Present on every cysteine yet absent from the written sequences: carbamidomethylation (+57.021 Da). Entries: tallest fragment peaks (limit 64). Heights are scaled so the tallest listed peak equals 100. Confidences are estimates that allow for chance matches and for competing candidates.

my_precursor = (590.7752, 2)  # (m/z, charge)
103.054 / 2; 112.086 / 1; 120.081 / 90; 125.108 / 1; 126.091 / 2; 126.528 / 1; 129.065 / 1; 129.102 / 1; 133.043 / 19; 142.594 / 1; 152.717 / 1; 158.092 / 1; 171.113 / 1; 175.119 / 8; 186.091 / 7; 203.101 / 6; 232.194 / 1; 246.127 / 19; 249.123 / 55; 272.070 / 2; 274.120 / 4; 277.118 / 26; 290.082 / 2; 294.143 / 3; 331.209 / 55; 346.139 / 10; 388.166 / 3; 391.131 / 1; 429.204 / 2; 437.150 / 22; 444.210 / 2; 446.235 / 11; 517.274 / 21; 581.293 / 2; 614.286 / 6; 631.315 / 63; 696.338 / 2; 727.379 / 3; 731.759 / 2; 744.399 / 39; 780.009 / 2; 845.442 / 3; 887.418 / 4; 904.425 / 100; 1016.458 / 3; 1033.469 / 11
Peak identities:
y1 +R: 175.119
y3 +GV: 331.209
y4 +D: 446.235
y5 +A: 517.274
y6 +N: 631.315
y7 +L: 744.399
y8 +C: 904.425
y9 +E: 1033.469
b2 +FE: 277.118
b3 +C: 437.150
y1-17: 158.092
y4-17: 429.204
y6-17: 614.286
y7-17: 727.379
y8-17^2: 444.210
a2: 249.123
internal-CL-28: 246.127
internal-EC-18: 272.070
internal-CL: 274.120
internal-EC: 290.082
internal-CLN: 388.166
imm(R-17): 112.086
imm(F): 120.081
imm(C(cam)): 133.043
Suggested sequence: FECLNADGVR (prob. 99%)
PTMs: only the fixed ones
Chemical formula: C49H77N15O17S
Calculated monoisotopic mass: 1179.5343 Da
Precursor error: +1.3 ppm
Matched intensity: 91%
Bonds covered: 8 of 9
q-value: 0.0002
Observed mass: 1179.536 Da

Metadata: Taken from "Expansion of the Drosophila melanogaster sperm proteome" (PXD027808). This sample is of Drosophila melanogaster origin. Recorded for this sample: strain: w1118; material: sperm from seminal vesicles; time: 7 days old; medium: cornmeal medium. Proteins were digested with trypsin. For these measurements the instrument was Q Exactive.